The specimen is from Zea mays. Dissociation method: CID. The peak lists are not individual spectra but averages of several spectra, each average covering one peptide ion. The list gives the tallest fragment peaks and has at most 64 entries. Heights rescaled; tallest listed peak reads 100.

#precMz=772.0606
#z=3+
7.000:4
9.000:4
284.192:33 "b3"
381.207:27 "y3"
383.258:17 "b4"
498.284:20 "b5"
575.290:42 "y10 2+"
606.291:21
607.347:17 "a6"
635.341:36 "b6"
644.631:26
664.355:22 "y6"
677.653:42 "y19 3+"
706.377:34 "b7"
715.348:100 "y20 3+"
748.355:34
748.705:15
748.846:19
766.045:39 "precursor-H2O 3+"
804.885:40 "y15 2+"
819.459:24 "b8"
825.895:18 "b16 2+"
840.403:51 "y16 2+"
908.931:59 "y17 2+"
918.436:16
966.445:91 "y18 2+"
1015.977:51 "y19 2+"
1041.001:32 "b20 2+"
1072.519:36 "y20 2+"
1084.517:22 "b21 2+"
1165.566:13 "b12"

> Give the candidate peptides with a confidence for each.
AVLVDHALSSGDAEREPSVFSK
Conf.: 99%